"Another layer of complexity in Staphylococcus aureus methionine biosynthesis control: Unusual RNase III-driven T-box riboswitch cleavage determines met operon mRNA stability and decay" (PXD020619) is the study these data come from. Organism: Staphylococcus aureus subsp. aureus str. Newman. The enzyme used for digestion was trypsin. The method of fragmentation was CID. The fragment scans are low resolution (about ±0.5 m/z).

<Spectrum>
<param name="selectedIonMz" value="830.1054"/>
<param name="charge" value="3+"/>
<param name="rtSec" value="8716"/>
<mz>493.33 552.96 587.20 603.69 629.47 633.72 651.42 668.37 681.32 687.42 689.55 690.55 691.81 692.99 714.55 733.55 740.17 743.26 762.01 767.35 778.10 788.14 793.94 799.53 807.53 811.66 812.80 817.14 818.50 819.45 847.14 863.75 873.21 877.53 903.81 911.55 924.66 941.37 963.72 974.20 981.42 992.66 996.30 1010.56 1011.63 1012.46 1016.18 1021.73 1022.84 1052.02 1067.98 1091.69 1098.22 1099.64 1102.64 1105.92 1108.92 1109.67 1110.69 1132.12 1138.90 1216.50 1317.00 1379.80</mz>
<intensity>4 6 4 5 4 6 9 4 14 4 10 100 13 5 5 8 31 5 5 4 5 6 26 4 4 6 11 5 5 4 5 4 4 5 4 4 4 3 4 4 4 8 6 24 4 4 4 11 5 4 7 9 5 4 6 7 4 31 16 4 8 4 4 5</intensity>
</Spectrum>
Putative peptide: LYIDEQTFVPC(cam)TPLGIMEILK(+8)
Certainty: very likely, 90%
Chemical formula: C108[13C]6H182N22[15N]2O33S2
Calculated mass: 2487.2885 Da
Mass error: +2.4 ppm
Bond coverage: 4 of 20
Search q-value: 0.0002
Protein: Bifunctional protein FolD (folD, A6QFS2)
Neutral mass: 2487.294 Da
Order not fixed by the main ion series: L1-F8, P10-T12, P13-L14, G15-K21
Marked peaks:
y12++	690.55
b9	1109.67
y13++	740.17
b8	1010.56
b9 M+1	1110.69
y9	1021.73
b9-H2O	1091.69
y7	811.66
y9 M+1	1022.84
y12	1379.80
b8 M+1	1011.63